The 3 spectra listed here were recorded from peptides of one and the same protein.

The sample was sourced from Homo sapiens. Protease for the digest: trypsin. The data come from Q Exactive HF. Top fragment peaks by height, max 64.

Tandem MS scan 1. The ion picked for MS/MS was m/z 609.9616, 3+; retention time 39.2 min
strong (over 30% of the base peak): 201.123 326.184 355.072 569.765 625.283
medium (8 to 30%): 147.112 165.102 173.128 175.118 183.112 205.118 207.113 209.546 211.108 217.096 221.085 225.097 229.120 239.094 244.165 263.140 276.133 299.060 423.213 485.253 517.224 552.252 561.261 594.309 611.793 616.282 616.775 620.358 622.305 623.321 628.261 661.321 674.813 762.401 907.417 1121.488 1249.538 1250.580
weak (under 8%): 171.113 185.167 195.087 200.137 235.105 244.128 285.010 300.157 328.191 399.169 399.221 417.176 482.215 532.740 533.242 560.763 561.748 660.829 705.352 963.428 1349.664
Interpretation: HSLFHPEDTGQVFQVS
Estimated confidence: secure, 99%
Peak annotations: 625.283 (b11++), 622.305 (b5), 561.261 (b10++), 1249.538 (b11), 225.097 (b2), 674.813 (b12++), 594.309 (a5), 616.282 (b11-H2O++), 616.775 (b11-NH3++), 205.118 (y2), 1121.488 (b10), 552.252 (b10-H2O++), 485.253 (b4), 963.428 (b8), 482.215 (b8++), 533.242 (b9++ isotope), 532.740 (b9++)

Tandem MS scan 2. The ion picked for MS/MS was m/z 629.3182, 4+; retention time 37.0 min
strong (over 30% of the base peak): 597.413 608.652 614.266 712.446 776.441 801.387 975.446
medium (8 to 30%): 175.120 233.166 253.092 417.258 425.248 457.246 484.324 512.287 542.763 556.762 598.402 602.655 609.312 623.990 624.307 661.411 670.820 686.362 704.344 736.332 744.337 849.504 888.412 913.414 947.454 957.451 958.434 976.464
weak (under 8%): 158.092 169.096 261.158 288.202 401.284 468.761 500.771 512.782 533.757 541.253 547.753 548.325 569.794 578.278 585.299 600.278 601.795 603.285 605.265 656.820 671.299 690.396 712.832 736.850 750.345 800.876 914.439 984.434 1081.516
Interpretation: FLRPGDDSSHDLM[+15.9949]LLRLSEPAE
Estimated confidence: secure, 99%
Peak annotations: 614.266 (b11++), 801.387 (b7), 975.446 (b9), 686.362 (b6), 947.454 (a9), 957.451 (b9-H2O), 417.258 (b3), 744.337 (b13++), 888.412 (b8), 233.166 (a2), 623.990 (b16+++), 670.820 (b12++), 556.762 (b10++), 958.434 (b9-NH3), 547.753 (b10-H2O++), 605.265 (b11-H2O++), 261.158 (b2), 800.876 (b14++)

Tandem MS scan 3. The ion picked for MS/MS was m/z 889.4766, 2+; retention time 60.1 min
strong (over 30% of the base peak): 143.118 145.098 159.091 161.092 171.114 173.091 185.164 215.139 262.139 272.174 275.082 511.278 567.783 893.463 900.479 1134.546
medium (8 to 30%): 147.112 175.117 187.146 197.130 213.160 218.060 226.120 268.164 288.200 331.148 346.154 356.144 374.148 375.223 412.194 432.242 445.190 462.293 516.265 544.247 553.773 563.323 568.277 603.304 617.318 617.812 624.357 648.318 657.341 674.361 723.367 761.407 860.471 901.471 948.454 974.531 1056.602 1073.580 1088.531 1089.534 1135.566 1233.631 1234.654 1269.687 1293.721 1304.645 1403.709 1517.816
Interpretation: AVC[+57.0215]GGVLVHPQWVLTAA
Estimated confidence: secure, 99%
Peak annotations: 143.118 (a2), 171.114 (b2), 161.092 (y2), 893.463 (b9), 275.082 (internal-C[+57.0215]GG), 262.139 (y3), 159.091 (immonium W), 445.190 (b5), 374.148 (internal-VC[+57.0215]GG), 331.148 (b3), 1304.645 (b12), 412.194 (internal-PQW), 657.341 (b7), 1403.709 (b13), 544.247 (b6), 375.223 (y4)

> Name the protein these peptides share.
Prostate-specific antigen (KLK3, P07288).

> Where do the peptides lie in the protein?
AVCGGVLVHPQWVLTAA (48-64), HSLFHPEDTGQVFQVS (78-93), FLRPGDDSSHDLMLLRLSEPAE (110-131).

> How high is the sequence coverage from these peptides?
55 of its 261 residues (21%).